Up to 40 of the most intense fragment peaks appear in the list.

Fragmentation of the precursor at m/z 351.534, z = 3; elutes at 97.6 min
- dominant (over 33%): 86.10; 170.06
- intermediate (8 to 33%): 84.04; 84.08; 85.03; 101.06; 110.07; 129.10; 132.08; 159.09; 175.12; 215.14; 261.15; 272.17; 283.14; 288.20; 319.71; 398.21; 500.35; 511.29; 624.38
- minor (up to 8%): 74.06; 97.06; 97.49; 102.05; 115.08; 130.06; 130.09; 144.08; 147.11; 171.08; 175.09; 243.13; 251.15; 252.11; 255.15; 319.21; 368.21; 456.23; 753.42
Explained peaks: y(1) +K = 147.11, y(1)++ = 74.06, y(2) +N = 261.15, y(3) +H = 398.21, y(4) +L = 511.29, y(5) +L = 624.38, y(6) +E = 753.42, y(1)-H2O = 129.10, y(1)-NH3 = 130.09, y(6)-H2O++ = 368.21, a(2) = 272.17, internal-LE-CO = 215.14, internal-LE = 243.13, internal-LH = 251.15, internal-HN = 252.11, immonium E-H2O = 84.04, immonium K-NH3 = 84.08, immonium L/I = 86.10, immonium E = 102.05, immonium H = 110.07, immonium W = 159.09
Call: WLELLHNK
Certainty: 99%
Competing matches: nothing close
Calculated monoisotopic mass: 1051.5815 Da | Neutral mass: 1051.580 Da | Stretches of unproven order: W1-L2

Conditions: The sample was sourced from Saccharomyces cerevisiae. Sample details: material: whole cell lysate, affinity pulldown eluate; medium: YPD; time: mid-exponential phase. Peptides were generated by digestion with trypsin. The data come from Q Exactive.